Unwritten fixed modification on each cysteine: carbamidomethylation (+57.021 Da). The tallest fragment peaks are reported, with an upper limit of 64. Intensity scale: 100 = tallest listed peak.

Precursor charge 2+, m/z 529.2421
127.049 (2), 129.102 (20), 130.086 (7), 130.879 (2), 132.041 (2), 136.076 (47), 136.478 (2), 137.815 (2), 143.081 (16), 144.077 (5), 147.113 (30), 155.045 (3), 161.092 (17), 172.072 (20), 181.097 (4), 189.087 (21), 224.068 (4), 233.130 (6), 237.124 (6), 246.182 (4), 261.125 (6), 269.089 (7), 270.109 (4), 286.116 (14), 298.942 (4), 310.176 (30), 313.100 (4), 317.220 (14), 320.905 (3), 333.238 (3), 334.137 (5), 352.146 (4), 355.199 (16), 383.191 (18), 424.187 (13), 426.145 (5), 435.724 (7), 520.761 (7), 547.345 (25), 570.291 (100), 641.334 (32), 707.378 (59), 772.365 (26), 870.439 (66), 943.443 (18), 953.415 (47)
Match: NGNMAPYYK
Est. probability: 99%
Modified residues: none; Calculated mass: 1056.4699 Da; Share of listed intensity explained: 51%; Cleavages seen: 7 of 8; Precursor neutral mass: 1056.470 Da; Order not fixed by the main ion series: P6-Y7
Marked peaks: 129.102 [y_1-18] | 130.086 [y_1-17] | 136.076 [immonium Y] | 144.077 [a_2] | 147.113 [y_1] | 155.045 [b_2-17] | 172.072 [b_2] | 233.130 [int(PY-28)] | 261.125 [int(PY)] | 269.089 [b_3-17] | 286.116 [b_3] | 310.176 [y_2] | 424.187 [int(PYY)] | 570.291 [y_4] | 641.334 [y_5] | 772.365 [y_6] | 943.443 [y_8]

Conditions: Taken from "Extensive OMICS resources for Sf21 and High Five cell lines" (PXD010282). The study covers Spodoptera frugiperda and Trichoplusia ni. Conditions of this sample: strain: High Five; material: cells; extract: tryptic peptides, high pH reversed-phase prefractionated; method: MaxQuant Andromeda peak list, HCD FTMS. Digested with trypsin. These are deconvoluted peaks, so an ion of higher charge, the precursor included, can appear at its 1+ m/z.